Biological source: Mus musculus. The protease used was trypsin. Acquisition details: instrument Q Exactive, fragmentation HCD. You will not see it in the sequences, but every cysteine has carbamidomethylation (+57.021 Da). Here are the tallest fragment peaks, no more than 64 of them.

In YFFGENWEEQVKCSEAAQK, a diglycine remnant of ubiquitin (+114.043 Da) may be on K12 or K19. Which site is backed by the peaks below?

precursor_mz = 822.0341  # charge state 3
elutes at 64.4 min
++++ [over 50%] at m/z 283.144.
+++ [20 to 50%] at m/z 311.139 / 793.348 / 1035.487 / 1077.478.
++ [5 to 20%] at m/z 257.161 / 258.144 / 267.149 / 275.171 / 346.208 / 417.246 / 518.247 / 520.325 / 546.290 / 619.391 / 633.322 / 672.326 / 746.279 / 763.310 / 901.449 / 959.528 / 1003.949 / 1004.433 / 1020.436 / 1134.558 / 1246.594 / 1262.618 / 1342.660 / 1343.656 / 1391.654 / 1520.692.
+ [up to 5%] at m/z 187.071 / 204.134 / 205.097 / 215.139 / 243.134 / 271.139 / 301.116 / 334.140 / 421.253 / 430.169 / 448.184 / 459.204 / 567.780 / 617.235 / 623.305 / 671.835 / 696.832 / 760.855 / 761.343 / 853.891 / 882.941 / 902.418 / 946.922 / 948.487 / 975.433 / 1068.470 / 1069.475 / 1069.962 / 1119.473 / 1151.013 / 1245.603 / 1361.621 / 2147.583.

The modification is placed on K12, which gives YFFGENWEEQVK(gg)CSEAAQK. A modification at K12 accounts for y4 at 417.246, y6 at 633.322 and y7 at 793.348, whereas one at K19 does not.

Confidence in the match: firm
Assigned peaks: 275.171 y2, 346.208 y3, 417.246 y4, 546.290 y5, 633.322 y6, 793.348 y7, 1035.487 y8, 518.247 y8^2, 1134.558 y9, 567.780 y9^2, 1262.618 y10, 1391.654 y11, 1520.692 y12, 760.855 y12^2, 853.891 y13^2, 975.433 y15^2, 1003.949 y16^2, 1077.478 y17^2, 1151.013 y18^2, 311.139 b2, 257.161 y2-H2O, 258.144 y2-NH3, 623.305 y10-NH3^2, 1068.470 y17-H2O^2, 283.144 a2, 187.071 internal GE, 205.097 internal FG, 271.139 internal AAQ, 301.116 internal GEN, 334.140 internal FGE, 430.169 internal ENW, 448.184 internal FGEN